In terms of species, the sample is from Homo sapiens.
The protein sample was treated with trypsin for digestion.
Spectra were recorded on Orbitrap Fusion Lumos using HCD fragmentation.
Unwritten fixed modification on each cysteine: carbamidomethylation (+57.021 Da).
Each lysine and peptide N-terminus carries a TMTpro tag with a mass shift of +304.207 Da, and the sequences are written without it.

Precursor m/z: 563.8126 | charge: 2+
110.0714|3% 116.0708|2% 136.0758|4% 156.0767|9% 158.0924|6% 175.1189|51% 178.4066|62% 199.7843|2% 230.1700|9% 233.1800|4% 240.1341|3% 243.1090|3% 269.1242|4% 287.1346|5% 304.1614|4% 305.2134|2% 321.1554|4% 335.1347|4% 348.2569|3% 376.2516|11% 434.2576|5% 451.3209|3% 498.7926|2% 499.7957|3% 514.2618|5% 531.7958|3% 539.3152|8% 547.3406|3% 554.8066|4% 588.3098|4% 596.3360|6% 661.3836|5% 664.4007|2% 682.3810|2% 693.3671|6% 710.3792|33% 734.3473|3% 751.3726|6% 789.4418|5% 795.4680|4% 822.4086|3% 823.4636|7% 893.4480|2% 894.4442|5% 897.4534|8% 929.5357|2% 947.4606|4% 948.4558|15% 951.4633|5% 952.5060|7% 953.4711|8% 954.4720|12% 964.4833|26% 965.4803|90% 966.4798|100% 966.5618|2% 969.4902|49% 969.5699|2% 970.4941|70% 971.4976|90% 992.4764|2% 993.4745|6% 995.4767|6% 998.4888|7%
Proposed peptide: AYGNIER
Chance of being right: 99%
Next best: -
Mods: only the fixed ones
Theoretical neutral mass: 1125.6103 Da
Intensity explained: 21%
Residues the ladder does not order: none
Interpreted peaks: 136.08 (Imm-Y) | 158.09 (y1-NH3+) | 175.12 (y1+) | 287.13 (y2-NH3+) | 304.16 (y2+) | 305.21 (whole tag) | 348.26 (a1+) | 376.25 (b1+) | 514.26 (y4-NH3+) | 539.32 (b2+) | 554.81 (prec-H2O++) | 588.31 (y5+) | 596.34 (b3+) | 682.38 (a4+) | 710.38 (b4+) | 734.35 (y6-NH3+) | 751.37 (y6+) | 795.47 (a5+) | 823.46 (b5+) | 952.51 (b6+)